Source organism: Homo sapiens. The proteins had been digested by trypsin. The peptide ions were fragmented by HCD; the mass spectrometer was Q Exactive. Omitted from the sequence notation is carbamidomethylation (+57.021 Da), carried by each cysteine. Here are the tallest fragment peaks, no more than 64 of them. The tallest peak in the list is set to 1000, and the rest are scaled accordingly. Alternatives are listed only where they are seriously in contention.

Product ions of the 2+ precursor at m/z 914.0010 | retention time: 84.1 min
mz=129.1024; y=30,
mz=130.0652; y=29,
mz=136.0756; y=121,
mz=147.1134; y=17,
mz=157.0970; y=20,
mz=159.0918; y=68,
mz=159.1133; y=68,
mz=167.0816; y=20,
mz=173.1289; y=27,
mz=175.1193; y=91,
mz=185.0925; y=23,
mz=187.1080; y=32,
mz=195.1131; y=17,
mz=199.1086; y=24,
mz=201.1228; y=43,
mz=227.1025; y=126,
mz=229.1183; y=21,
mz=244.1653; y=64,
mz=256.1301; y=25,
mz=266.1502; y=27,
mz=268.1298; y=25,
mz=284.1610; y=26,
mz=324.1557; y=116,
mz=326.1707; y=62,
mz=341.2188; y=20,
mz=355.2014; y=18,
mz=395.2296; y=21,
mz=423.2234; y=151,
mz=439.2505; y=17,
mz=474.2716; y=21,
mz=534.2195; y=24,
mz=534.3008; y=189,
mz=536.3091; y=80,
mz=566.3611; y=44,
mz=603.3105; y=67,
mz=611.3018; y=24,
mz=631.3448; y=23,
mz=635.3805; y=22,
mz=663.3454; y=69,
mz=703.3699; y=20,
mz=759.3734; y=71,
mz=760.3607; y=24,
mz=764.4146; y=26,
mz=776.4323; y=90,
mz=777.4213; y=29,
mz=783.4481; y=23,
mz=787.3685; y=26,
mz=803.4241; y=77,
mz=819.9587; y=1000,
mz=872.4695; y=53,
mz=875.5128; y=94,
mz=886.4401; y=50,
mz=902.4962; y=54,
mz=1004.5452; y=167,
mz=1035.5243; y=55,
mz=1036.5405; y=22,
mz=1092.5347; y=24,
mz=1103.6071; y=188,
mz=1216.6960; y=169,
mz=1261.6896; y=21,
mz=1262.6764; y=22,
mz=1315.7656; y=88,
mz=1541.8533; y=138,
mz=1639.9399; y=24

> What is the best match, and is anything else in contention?
STPPEVIVEVLEPYVR
ID confidence: firm, 99%
Competing matches: nothing close

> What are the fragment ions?
- immonium Y, 136.0756
- y1, 175.1193
- int PP, 195.1131
- int TP, 199.1086
- int EV-CO, 201.1228
- int PE, 227.1025
- int EV, 229.1183
- b3-H2O, 268.1298
- int PPE, 324.1557
- int PEV, 326.1707
- int PPEV, 423.2234
- y4, 534.3008
- int PPEVI, 536.3091
- b6, 611.3018
- int PPEVIV, 635.3805
- y5, 663.3454
- y6, 776.4323
- y14^2, 819.9587
- y7, 875.5128
- y8, 1004.5452
- y9, 1103.6071
- y10, 1216.6960
- y11, 1315.7656
- y13, 1541.8533

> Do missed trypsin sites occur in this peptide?
No site was missed.